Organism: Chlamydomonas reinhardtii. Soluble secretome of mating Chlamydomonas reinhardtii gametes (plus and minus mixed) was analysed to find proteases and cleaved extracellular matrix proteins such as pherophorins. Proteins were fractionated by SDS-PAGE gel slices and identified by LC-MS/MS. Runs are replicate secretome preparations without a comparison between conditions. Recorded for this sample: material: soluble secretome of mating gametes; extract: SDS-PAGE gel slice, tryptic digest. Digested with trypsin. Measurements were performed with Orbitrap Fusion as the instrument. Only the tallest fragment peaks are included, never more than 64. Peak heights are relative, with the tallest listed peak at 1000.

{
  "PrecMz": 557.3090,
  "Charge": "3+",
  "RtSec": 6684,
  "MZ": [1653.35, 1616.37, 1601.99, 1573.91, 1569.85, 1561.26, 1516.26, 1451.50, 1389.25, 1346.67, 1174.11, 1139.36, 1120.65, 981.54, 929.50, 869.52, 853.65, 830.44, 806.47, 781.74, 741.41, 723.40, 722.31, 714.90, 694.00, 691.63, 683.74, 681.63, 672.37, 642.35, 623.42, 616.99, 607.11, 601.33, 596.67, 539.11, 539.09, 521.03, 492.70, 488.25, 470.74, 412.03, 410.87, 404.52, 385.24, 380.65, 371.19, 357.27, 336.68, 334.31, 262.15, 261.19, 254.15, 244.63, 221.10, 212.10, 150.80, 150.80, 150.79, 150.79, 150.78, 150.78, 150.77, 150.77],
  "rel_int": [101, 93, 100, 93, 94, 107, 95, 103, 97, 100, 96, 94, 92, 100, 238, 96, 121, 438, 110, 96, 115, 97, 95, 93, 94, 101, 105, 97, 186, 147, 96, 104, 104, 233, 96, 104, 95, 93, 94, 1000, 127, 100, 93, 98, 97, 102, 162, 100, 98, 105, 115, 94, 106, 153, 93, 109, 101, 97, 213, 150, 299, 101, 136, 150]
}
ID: ASLIEQVVGTALPESR, very strong, 99%
PTMs: none; Molecular formula: C72H124N20O25; Monoisotopic mass: 1668.9046 Da; Cleavages seen: 8 of 15; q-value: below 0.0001; Protein: Clathrin heavy chain (CHLRE_02g101400v5, A0A2K3E2B8); Measured neutral mass: 1668.905 Da; Residues the ladder does not order: A1-I4, E5-Q6, G9-T10, P13-E14, S15-R16
Annotation:
244.63	y_4++
254.15	b_3-H2O
262.15	y_2
371.19	int IEQ
385.24	b_4
488.25	y_4
601.33	y_5
642.35	b_6
672.37	y_6
723.40	b_7-H2O
741.41	b_7
830.44	y_8
929.50	y_9